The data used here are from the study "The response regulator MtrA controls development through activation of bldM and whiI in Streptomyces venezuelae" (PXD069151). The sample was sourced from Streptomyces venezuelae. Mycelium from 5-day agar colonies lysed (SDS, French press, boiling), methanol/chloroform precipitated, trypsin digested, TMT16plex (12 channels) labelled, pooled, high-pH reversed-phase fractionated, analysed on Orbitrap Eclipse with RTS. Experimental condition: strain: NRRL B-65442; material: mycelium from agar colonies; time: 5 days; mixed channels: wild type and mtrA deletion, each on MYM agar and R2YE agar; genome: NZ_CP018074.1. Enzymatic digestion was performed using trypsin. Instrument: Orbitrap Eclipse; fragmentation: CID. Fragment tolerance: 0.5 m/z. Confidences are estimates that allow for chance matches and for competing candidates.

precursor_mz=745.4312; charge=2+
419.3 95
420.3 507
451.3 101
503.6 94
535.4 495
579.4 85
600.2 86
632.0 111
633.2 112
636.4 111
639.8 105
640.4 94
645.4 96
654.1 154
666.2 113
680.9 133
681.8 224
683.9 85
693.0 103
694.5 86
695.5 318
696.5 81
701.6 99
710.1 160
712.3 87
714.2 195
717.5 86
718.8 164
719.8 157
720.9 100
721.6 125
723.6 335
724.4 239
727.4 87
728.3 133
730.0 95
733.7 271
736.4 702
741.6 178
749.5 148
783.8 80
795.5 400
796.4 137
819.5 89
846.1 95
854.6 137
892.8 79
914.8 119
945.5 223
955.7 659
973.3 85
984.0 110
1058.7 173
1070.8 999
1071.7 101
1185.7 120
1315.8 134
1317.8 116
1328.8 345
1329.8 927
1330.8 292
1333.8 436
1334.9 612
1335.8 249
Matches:
#1 (+304.21)-DDTLPVLTGVR, probability 99%
Modifications: a TMTpro tag on the N-terminus
Formula: C59[13C]7H113N15[15N]2O21
Calculated monoisotopic mass: 1488.8472 Da
Matched intensity: 32%
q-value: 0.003
Ions assigned: 741.6 is y7, 854.6 is y8, 955.7 is y9, 1070.8 is y10, 420.3 is b1, 535.4 is b2, 636.4 is b3, 749.5 is b4, 1058.7 is b7, 1315.8 is b10, 736.4 is prec-H2O(2+), 1071.7 is y10 isotope